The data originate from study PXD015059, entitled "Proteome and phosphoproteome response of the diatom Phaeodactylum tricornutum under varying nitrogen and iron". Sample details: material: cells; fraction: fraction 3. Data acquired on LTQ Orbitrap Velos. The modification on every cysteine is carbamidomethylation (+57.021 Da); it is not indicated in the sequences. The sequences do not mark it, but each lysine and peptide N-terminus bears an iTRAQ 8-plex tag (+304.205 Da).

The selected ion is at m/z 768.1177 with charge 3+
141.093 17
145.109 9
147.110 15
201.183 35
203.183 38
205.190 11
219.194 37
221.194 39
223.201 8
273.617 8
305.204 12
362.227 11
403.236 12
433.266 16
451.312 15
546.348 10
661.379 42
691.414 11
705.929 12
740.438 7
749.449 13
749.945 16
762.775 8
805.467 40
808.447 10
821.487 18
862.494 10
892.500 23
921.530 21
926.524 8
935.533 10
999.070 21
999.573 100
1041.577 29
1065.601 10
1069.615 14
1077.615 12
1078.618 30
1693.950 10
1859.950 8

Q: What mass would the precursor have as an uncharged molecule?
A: A neutral mass of 2301.331 Da follows from (m/z − 1.00728) × 3.

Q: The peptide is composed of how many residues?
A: Peptide length = 13 residues.

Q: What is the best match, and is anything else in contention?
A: GAIDFLGKSPEQK (secure, 99%)

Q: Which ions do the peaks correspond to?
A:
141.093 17 unassigned
145.109 9 unassigned
147.110 15 unassigned
201.183 35 unassigned
203.183 38 unassigned
205.190 11 unassigned
219.194 37 unassigned
221.194 39 unassigned
223.201 8 unassigned
273.617 8 unassigned
305.204 12 unassigned
362.227 11 b(1)
403.236 12 y(4)++
433.266 16 b(2)
451.312 15 y(1)
546.348 10 b(3)
661.379 42 b(4)
691.414 11 y(7)++
705.929 12 b(8)++
740.438 7 b(9)-H2O++
749.449 13 b(9)++
749.945 16 b(9)++ 13C
762.775 8 unassigned
805.467 40 y(4)
808.447 10 b(5)
821.487 18 y(9)++
862.494 10 b(11)++
892.500 23 y(5)
921.530 21 b(6)
926.524 8 b(12)++
935.533 10 y(11)++
999.070 21 unassigned
999.573 100 unassigned
1041.577 29 unassigned
1065.601 10 unassigned
1069.615 14 unassigned
1077.615 12 unassigned
1078.618 30 unassigned
1693.950 10 unassigned
1859.950 8 unassigned

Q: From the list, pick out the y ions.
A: y1, y4, y5, y7, y9 and y11.

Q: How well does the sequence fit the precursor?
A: Theoretical m/z = 768.1226, thus error = -6.4 ppm.

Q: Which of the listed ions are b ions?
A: b1, b2, b3, b4, b5, b6, b8, b9, b11 and b12.